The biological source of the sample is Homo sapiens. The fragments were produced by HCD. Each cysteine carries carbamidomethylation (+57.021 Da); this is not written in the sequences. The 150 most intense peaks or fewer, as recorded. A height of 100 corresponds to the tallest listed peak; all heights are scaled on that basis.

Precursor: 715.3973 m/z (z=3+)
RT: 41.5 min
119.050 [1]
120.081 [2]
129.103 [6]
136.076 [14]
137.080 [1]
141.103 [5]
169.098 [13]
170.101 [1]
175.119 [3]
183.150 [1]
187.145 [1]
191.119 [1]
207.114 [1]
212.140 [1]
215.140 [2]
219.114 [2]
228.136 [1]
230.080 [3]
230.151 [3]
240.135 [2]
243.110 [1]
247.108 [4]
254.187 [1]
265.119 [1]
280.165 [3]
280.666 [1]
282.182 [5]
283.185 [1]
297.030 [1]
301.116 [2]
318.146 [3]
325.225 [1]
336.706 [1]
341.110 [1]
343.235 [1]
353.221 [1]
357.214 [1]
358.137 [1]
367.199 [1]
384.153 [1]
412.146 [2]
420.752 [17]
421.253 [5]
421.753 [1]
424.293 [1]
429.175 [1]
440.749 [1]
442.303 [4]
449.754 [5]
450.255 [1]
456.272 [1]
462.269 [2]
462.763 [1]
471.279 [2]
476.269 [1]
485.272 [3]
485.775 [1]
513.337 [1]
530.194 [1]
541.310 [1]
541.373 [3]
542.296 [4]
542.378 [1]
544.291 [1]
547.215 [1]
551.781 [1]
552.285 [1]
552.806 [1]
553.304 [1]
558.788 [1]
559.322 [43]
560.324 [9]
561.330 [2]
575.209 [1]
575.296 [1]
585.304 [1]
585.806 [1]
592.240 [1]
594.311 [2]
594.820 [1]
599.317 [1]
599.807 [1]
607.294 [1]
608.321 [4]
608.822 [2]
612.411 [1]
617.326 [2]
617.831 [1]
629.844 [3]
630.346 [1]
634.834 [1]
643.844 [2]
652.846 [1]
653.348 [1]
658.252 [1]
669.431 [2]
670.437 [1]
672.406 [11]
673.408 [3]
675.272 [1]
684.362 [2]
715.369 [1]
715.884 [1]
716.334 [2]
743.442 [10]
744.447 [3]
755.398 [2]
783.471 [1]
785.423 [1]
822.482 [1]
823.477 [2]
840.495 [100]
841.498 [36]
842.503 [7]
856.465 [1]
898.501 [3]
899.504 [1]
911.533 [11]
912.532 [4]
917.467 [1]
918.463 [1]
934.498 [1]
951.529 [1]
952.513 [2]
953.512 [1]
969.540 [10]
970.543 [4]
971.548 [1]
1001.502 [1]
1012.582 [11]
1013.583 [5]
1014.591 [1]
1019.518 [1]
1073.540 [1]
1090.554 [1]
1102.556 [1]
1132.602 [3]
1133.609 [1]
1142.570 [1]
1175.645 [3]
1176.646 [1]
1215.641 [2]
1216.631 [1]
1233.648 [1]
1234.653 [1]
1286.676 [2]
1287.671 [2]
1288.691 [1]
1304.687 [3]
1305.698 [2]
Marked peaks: 175.119 (y1 +R); 462.269 (y4 +SSI); 559.322 (y5 +P); 280.165 (y5^2+); 672.406 (y6 +L); 336.706 (y6^2+); 743.442 (y7 +A); 840.495 (y8 +P); 420.752 (y8^2+); 911.533 (y9 +A); 456.272 (y9^2+); 1012.582 (y10 +T); 1175.645 (y11 +Y); 215.140 (b2 +LT); 343.235 (b3 +K); 442.303 (b4 +V); 541.373 (b5 +V); 669.431 (b6 +Q); 783.471 (b7 +N); 898.501 (b8 +D); 449.754 (b8^2+); 969.540 (b9 +A); 485.272 (b9^2+); 1132.602 (b10 +Y); 1233.648 (b11 +T); 617.326 (b11^2+); 1304.687 (b12 +A); 652.846 (b12^2+); 541.310 (y5-18); 542.296 (y5-17); 822.482 (y8-18); 325.225 (b3-18); 424.293 (b4-18); 440.749 (b8-18^2+); 951.529 (b9-18); 952.513 (b9-17); 476.269 (b9-18^2+); 1215.641 (b11-18); 608.321 (b11-18^2+); 1286.676 (b12-18); 643.844 (b12-18^2+); 187.145 (a2); 141.103 (int AP-28); 169.098 (int AP); 212.140 (int TK-18); 228.136 (int VQ); 230.080 (int ND); 230.151 (int TK); 240.135 (int APA); 243.110 (int QN); 247.108 (int YT-18); 265.119 (int YT); 282.182 (int PAL); 301.116 (int NDA); 353.221 (int APAL); 358.137 (int QND); 429.175 (int QNDA); 136.076 (immonium Y); 137.080 (immonium Y 13C); 170.101 (int AP 13C); 280.666 (y5^2+ 13C); 283.185 (int PAL 13C); 421.253 (y8^2+ 13C); 421.753 (y8^2+ 13C2); 450.255 (b8^2+ 13C); 485.775 (b9^2+ 13C); 542.378 (b5 13C); 560.324 (y5 13C); 561.330 (y5 13C2); 608.822 (b11-18^2+ 13C); 617.831 (b11^2+ 13C); 653.348 (b12^2+ 13C); 670.437 (b6 13C); 673.408 (y6 13C); 744.447 (y7 13C); 841.498 (y8 13C); 842.503 (y8 13C2); 899.504 (b8 13C); 912.532 (y9 13C); 953.512 (b9-17 13C); 970.543 (b9 13C); 971.548 (b9 13C2); 1013.583 (y10 13C); 1014.591 (y10 13C2); 1133.609 (b10 13C); 1176.646 (y11 13C); 1234.653 (b11 13C); 1287.671 (b12-18 13C); 1305.698 (b12 13C)
Candidate peptides:
- LTKVVQNDAYTAPALPSSIR: 99%
Modifications: none | Chemical formula: C95H158N26O30 | Explained intensity: 86% | Cleavages seen: 16 of 19 | Protein: Polymerase delta-interacting protein 3 (POLDIP3, Q9BY77) | Position in protein: 227-246 | Organism: Homo sapiens | Neutral mass: 2143.170 Da | Order not fixed by the main ion series: L1-T2, S17-I19